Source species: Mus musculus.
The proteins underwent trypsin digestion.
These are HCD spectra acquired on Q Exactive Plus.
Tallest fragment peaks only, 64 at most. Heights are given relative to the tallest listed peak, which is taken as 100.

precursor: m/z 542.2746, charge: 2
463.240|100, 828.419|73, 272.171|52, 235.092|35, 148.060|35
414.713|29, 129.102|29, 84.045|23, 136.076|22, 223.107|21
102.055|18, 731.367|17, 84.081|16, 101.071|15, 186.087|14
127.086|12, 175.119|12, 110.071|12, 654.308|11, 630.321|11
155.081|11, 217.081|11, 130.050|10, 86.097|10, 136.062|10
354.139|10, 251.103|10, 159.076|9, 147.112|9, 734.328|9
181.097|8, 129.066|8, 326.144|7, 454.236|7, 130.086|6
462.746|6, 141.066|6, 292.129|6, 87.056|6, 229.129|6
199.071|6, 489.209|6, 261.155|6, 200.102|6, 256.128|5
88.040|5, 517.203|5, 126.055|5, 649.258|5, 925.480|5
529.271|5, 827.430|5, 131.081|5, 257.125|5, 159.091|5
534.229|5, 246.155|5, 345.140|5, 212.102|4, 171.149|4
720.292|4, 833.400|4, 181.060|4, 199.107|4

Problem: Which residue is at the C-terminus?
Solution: E (glutamate).

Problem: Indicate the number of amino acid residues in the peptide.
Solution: Residue count: 11.

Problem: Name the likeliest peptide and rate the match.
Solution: GPTPTATGPRE, 98%

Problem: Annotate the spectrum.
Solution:
84.045 immonium E-H2O
102.055 immonium E
127.086 a2
130.050 y1-H2O
148.060 y1
155.081 b2
256.128 b3
414.713 y8²⁺
630.321 y6
731.367 y7
828.419 y8

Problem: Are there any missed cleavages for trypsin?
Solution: 1 missed: after R10.